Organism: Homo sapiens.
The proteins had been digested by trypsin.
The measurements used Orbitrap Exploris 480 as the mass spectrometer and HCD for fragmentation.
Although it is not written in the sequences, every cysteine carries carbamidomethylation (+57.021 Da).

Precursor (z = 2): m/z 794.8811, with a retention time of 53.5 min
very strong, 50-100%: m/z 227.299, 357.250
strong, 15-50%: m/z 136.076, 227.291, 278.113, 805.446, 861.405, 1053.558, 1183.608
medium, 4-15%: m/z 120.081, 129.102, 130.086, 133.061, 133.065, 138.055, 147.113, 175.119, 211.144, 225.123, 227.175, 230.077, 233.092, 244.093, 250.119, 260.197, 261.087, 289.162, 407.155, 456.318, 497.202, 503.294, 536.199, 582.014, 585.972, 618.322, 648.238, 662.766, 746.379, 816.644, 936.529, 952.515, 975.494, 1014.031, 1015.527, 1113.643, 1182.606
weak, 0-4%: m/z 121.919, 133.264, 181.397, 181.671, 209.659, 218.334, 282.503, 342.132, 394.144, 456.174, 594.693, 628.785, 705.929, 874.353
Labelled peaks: 147.113 -> y1 +K | 260.197 -> y2 +I | 357.250 -> y3 +P | 456.318 -> y4 +V | 805.446 -> y7 +GYE | 952.515 -> y8 +F | 1053.558 -> y9 +T | 1182.606 -> y10 +E | 278.113 -> b2 +YN | 407.155 -> b3 +E | 536.199 -> b4 +E | 129.102 -> y1-H2O | 130.086 -> y1-NH3 | 261.087 -> b2-NH3 | 250.119 -> a2 | 211.144 -> int. PI | 244.093 -> int. NE | 497.202 -> int. FGYE | 120.081 -> immonium F | 136.076 -> immonium Y | 1183.608 -> y10 isotope
Putative peptide: YNEETFGYEVPIK [firm, 99%]
Modifications: none; Chemical formula: C74H105N15O24; Theoretical neutral mass: 1587.7457 Da; Backbone bonds with an ion: 9 of 12; Source protein: Malectin (MLEC, Q14165); Protein positions: 104-116; Precursor neutral mass: 1587.748 Da; Order not fixed by the main ion series: Y1-N2, G7-E9